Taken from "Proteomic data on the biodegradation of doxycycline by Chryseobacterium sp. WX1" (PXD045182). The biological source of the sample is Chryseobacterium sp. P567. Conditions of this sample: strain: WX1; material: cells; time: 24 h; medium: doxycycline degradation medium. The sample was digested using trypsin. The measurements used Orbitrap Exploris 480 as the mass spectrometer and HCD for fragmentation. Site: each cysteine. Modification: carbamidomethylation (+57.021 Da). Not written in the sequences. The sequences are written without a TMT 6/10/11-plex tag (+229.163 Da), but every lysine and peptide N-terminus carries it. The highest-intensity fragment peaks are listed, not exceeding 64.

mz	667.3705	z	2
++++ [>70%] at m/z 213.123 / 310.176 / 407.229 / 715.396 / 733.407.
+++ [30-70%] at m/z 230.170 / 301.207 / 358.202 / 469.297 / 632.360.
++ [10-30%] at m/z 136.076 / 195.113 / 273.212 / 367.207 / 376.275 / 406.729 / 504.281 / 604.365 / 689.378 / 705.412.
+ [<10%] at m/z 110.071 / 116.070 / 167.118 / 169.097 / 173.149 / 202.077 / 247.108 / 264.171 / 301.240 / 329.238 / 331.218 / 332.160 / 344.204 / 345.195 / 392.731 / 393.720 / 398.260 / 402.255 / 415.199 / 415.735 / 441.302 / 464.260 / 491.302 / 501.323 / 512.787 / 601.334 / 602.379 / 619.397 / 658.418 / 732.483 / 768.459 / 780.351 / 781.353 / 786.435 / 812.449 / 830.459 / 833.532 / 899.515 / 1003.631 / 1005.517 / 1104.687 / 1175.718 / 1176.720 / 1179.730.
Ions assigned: y1 +P (116.07); y2 +P (213.12); y3 +P (310.18); y4 +P (407.23); y5 +P (504.28); y6 +P (601.33); b1 +A (301.21); b2 +P (398.26); b3 +A (469.30); b4 +Y (632.36); b5 +T (733.41); b6 +P (830.46); y2-H2O (195.11); b5-H2O (715.40); b6-H2O (812.45); a1 (273.21); a3 (441.30); a4 (604.37); a5 (705.41); internal PA (169.10); internal PAY (332.16); immonium Y (136.08); whole tag (230.17)
Ranking:
#1 APAYTPPPPPP (firm)
Chemical formula: C62[13C]4H97N12[15N]O16
Monoisotopic mass: 1332.7281 Da
Precursor error: -1.2 ppm
Explained intensity: 72%
Bonds covered: 10 of 10
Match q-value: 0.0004